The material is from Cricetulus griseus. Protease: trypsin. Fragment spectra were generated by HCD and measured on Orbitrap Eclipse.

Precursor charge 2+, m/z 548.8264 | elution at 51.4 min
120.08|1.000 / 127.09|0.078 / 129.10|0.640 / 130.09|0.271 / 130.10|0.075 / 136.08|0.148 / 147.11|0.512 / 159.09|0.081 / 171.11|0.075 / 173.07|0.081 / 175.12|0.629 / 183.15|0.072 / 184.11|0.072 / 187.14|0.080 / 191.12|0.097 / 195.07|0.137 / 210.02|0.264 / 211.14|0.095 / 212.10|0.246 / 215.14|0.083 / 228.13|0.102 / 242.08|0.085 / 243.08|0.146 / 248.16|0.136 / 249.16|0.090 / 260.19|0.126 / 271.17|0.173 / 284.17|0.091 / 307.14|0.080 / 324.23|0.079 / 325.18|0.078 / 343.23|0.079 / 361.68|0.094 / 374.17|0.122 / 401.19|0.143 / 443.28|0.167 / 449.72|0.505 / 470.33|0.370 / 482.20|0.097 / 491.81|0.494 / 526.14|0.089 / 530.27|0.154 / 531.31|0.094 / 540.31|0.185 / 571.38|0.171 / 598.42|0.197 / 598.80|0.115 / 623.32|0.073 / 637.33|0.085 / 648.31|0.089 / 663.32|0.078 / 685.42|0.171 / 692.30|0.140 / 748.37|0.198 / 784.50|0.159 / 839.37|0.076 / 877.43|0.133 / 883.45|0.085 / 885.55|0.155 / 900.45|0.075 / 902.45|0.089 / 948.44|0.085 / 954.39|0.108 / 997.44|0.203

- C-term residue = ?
  K (lysine).

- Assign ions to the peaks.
  147.11: y1, 260.19: y2, 470.33: y4, 598.42: y5, 784.50: y6, 885.55: y7, 443.28: y7^2, 491.81: y8^2, 212.10: b2, 129.10: y1-18, 130.09: y1-17, 195.07: b2-17, 482.20: b4-17, 184.11: a2, 540.31: parent-17^2, 324.23: int. PLI, 159.09: imm. W

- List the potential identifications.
  NPTWKPLIK
Est. probability: 0.99
Other possibilities: none